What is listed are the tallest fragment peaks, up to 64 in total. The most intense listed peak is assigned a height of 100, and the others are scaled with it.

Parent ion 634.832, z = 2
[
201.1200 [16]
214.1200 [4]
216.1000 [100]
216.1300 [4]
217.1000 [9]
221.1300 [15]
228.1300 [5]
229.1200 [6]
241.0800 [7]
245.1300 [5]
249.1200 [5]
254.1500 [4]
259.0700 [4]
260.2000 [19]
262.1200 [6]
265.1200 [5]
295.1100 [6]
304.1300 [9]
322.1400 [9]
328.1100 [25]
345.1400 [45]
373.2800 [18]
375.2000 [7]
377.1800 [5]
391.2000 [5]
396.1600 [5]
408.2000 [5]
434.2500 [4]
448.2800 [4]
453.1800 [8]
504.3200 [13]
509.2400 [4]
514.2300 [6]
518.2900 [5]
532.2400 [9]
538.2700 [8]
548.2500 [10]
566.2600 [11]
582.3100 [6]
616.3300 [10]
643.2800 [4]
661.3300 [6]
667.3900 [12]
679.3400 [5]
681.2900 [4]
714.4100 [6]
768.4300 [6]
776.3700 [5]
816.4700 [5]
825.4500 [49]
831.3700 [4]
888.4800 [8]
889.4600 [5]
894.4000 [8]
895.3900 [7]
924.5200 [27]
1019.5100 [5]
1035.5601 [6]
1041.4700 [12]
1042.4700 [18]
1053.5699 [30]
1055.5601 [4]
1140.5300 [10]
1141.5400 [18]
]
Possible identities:
1. SQEVGTYMLLK: 99%
Modified residues: none; Calculated mass: 1267.6482 Da; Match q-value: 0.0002; Protein match: Alanine--glyoxylate aminotransferase 2, mitochondrial (Agxt2, Q64565); Location: 405-415; Protein's organism: Rattus norvegicus; Precursor neutral mass: 1267.649 Da; Order not shown by the fragments: S1-Q2, L10-K11
Fragment ions: 260.2000 is y2, 373.2800 is y3, 504.3200 is y4, 667.3900 is y5, 768.4300 is y6, 825.4500 is y7, 924.5200 is y8, 1053.5699 is y9, 216.1000 is b2, 345.1400 is b3, 1035.5601 is y9-H2O, 582.3100 is y10-H2O^2, 328.1100 is b3-NH3, 229.1200 is internal-EV, 245.1300 is internal-ML, 265.1200 is internal-TY, 295.1100 is internal-YM, 304.1300 is internal-GTY-H2O, 322.1400 is internal-GTY, 396.1600 is internal-TYM, 453.1800 is internal-GTYM, 509.2400 is internal-TYML

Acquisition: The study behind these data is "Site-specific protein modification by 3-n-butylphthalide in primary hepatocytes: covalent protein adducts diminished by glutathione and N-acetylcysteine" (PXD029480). The sample under study is from Rattus norvegicus. Enzymatic digestion was performed using trypsin. The peptides were measured on Q Exactive HF-X.